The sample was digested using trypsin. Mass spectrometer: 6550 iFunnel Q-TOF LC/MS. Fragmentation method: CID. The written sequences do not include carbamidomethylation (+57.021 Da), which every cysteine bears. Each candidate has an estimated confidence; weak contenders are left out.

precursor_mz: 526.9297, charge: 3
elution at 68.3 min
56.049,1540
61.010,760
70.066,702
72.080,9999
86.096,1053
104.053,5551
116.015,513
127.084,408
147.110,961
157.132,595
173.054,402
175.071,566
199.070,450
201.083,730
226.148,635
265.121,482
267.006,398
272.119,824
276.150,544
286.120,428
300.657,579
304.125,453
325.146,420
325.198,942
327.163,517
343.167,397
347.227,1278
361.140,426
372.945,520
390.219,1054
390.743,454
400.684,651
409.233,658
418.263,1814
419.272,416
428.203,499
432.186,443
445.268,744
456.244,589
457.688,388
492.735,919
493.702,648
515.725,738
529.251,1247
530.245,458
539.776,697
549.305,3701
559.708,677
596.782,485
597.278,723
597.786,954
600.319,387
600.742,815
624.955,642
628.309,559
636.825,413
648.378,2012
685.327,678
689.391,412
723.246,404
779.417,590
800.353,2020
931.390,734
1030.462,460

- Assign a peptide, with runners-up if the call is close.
  LPSACVGDMVMATVK
How sure: 99%

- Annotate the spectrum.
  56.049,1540 [none]
61.010,760 [none]
70.066,702 [immonium P]
72.080,9999 [immonium V]
86.096,1053 [immonium L/I]
104.053,5551 [immonium M]
116.015,513 [none]
127.084,408 [none]
147.110,961 [y1]
157.132,595 [none]
173.054,402 [int GD]
175.071,566 [none]
199.070,450 [none]
201.083,730 [none]
226.148,635 [none]
265.121,482 [none]
267.006,398 [none]
272.119,824 [none]
276.150,544 [none]
286.120,428 [none]
300.657,579 [none]
304.125,453 [none]
325.146,420 [none]
325.198,942 [none]
327.163,517 [none]
343.167,397 [none]
347.227,1278 [y3]
361.140,426 [none]
372.945,520 [none]
390.219,1054 [y7(2+)]
390.743,454 [none]
400.684,651 [none]
409.233,658 [none]
418.263,1814 [y4]
419.272,416 [none]
428.203,499 [none]
432.186,443 [none]
445.268,744 [none]
456.244,589 [none]
457.688,388 [none]
492.735,919 [none]
493.702,648 [none]
515.725,738 [none]
529.251,1247 [b5]
530.245,458 [none]
539.776,697 [none]
549.305,3701 [y5]
559.708,677 [none]
596.782,485 [y11-H2O(2+)]
597.278,723 [y11-NH3(2+)]
597.786,954 [none]
600.319,387 [none]
600.742,815 [none]
624.955,642 [none]
628.309,559 [b6]
636.825,413 [none]
648.378,2012 [y6]
685.327,678 [b7]
689.391,412 [none]
723.246,404 [none]
779.417,590 [y7]
800.353,2020 [b8]
931.390,734 [b9]
1030.462,460 [b10]

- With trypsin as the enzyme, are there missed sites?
  Zero.

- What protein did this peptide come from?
  Large ribosomal subunit protein uL14 (L484_015861, W9QPK5, Morus notabilis), residues 99 to 113 (other genes whose proteins hold it: 1).

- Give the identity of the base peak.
  The identity of the m/z 72.080 peak is immonium V: the immonium ion of valine.

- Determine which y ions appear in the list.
  y1, y3, y4, y5, y6 and y7.